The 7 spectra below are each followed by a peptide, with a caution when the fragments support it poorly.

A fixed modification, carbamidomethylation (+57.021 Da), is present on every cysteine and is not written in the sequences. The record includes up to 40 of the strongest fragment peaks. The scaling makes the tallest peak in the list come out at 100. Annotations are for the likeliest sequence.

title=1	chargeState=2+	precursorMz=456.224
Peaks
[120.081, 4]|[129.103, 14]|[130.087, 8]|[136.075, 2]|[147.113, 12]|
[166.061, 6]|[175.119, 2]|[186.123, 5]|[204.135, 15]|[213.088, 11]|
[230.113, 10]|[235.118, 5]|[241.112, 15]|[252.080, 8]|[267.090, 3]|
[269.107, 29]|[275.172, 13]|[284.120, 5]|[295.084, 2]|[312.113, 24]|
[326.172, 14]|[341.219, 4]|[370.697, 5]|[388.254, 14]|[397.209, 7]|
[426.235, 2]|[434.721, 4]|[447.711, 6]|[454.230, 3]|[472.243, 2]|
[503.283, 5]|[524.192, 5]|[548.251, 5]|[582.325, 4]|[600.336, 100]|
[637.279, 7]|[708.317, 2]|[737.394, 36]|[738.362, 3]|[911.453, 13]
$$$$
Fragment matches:
129.103,y1-H2O
130.087,y1-NH3
147.113,y1
186.123,y2-H2O
204.135,y2
213.088,int PD
235.118,int HP
275.172,y3
284.120,a2
312.113,b2
326.172,int PDL
388.254,y4
397.209,int PDLA
447.711,prec-NH3++
454.230,int PDLAG
503.283,y5
524.192,b4
582.325,y6-H2O
600.336,y6
637.279,b5
708.317,b6
737.394,y7
Best match: [Carbamyl]-MHPDLAGK (strong)

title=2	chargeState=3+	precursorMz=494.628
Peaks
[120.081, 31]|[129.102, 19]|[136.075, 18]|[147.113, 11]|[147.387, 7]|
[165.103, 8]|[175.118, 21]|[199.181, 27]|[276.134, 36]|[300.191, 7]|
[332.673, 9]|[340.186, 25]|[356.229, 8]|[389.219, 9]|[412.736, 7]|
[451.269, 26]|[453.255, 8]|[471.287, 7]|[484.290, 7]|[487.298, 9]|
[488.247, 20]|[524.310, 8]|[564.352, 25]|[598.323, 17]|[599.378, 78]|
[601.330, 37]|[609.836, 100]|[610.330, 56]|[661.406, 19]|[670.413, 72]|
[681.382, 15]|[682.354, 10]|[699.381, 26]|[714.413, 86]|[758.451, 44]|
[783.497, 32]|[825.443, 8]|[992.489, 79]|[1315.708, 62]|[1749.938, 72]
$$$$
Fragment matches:
129.102,y1-H2O
147.113,y1
300.191,y5++
340.186,int PEL
356.229,b3
599.378,y5
670.413,y6
682.354,b6-NH3
699.381,b6
783.497,y7
Best match: KNINQTIAPELLK (very strong)

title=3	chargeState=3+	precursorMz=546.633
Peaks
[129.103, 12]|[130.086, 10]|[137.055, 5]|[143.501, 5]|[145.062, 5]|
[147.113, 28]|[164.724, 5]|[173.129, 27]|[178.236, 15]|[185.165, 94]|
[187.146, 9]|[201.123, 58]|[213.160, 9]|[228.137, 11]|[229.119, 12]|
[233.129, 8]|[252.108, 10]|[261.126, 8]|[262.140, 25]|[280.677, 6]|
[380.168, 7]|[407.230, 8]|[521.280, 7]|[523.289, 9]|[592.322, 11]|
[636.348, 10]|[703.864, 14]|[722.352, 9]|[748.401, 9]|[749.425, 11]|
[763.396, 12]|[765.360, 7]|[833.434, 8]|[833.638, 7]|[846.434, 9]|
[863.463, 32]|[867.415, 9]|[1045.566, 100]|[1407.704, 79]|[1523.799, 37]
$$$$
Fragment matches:
129.103,y1-H2O
130.086,y1-NH3
147.113,y1
185.165,a2
213.160,b2
228.137,int VQ
233.129,int PY-CO
252.108,int NH
261.126,int PY
380.168,int QNH
407.230,y3
523.289,y9++
592.322,b5
703.864,y12-H2O++
722.352,y6
1045.566,y9
1407.704,y12-NH3
1523.799,y13
Best match: LVQNHPLINSNPYK via the M+1 peak (very strong)

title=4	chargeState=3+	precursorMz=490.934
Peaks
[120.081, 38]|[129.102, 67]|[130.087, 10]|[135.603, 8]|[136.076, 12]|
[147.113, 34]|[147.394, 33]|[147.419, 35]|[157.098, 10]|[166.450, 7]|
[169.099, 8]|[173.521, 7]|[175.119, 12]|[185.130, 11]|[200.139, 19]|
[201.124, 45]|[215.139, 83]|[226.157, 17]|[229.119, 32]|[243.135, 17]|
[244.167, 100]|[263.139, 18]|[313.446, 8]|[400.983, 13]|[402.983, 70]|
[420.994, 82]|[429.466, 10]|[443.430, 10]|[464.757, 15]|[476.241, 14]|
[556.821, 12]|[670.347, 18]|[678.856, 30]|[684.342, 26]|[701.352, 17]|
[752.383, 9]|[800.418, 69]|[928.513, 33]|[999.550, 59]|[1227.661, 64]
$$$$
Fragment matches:
129.102,y1-H2O
130.087,y1-NH3
147.113,y1
185.130,int IA
200.139,int AK
201.124,int DI-CO
215.139,a2
226.157,y2-H2O
229.119,int DI
243.135,b2
244.167,y2
464.757,y8++
556.821,y10++
670.347,y12-NH3++
678.856,y12++
701.352,y6
800.418,y7
928.513,y8
999.550,y9
1227.661,y11
Best match: LEDIAKVEQAEPK via the M+1 peak (very strong)

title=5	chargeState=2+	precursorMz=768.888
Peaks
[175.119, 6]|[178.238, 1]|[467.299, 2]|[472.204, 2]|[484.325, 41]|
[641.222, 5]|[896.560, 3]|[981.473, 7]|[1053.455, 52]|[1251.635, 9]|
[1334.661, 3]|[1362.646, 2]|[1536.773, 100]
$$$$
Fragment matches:
175.119,y1
467.299,y4-NH3
484.325,y4
641.222,b6
896.560,y8
1053.455,b10
1251.635,y11
1536.773,prec
Best match: GLDMSDLLADPVLR + a sodium ion in place of a proton (+21.982 Da) (site open) (weak)

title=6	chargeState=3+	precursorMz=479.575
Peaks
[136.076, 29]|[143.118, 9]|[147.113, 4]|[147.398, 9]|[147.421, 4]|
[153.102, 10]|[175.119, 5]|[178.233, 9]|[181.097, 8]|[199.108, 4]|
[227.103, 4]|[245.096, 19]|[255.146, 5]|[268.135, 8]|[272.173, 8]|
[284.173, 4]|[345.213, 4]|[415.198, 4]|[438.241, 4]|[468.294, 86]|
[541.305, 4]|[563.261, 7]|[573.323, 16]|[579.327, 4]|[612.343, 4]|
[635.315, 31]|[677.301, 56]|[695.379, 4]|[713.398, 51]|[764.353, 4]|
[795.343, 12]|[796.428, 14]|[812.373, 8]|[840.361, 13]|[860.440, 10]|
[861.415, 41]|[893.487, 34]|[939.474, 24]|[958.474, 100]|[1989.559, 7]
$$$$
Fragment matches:
136.076,Imm-Y
175.119,y1
255.146,y2-NH3
272.173,y2
468.294,y4
563.261,b5
579.327,y5-NH3
677.301,b6
812.373,a7
840.361,b7
Best match: ARDGYNYQPVPR via the M+1 peak (very strong)

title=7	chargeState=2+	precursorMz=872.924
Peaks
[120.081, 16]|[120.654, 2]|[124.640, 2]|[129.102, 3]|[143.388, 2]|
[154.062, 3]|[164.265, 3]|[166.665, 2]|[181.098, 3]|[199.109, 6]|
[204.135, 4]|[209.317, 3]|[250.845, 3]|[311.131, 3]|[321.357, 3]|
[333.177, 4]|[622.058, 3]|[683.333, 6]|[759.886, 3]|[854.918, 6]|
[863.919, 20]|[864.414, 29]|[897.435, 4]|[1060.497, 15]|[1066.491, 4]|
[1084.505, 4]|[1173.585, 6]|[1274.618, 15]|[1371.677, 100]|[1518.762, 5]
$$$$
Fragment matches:
120.081,Imm-F
129.102,y1-H2O
199.109,a2
204.135,y2
333.177,y3
683.333,y6
759.886,y13++
863.919,prec-H2O++
864.414,prec-NH3++
897.435,y8
1060.497,y9
1173.585,y10
1274.618,y11
1371.677,y12
1518.762,y13
Best match: EPFPTIYVDAKEEGK, carrying a sodium ion in place of a proton (+21.982 Da) at an undetermined site (strong)

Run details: Species in the dataset: Spodoptera frugiperda and Trichoplusia ni. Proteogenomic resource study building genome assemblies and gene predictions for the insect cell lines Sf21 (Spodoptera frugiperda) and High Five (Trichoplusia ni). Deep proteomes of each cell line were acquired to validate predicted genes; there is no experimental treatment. Peptides were generated by digestion with trypsin. Note that fragments of known charge are reported as if singly charged.